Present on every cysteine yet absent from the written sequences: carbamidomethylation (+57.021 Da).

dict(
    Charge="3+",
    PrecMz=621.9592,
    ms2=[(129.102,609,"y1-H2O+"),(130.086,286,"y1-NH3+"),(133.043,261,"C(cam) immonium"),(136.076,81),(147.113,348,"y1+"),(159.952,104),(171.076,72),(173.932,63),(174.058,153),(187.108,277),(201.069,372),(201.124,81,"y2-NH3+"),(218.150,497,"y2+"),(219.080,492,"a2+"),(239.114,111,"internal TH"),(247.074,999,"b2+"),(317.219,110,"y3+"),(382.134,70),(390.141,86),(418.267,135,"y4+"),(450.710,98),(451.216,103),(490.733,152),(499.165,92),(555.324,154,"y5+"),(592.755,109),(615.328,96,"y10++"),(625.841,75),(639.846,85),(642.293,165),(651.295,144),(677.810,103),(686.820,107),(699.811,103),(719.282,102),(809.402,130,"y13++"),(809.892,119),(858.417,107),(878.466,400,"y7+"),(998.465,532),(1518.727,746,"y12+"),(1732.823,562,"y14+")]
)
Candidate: MDVCETHLHWHTVAK, firm
Mods: only the fixed ones | Elemental formula: C81H122N24O23S2 | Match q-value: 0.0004 | From protein: Amyloid-beta precursor protein (APP, P05067) | Taxon: Homo sapiens | Residues whose order the peaks leave open: C4-E5, T6-L8, H9-W10

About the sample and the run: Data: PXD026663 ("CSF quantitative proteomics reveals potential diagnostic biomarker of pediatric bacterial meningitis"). Taxon: Homo sapiens. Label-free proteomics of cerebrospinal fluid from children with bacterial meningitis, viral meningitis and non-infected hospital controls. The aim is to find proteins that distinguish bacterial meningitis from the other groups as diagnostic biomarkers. Protease used: trypsin. Spectra were acquired on Q Exactive. Where isotope peaks gave a fragment's charge, it was converted to its singly charged m/z.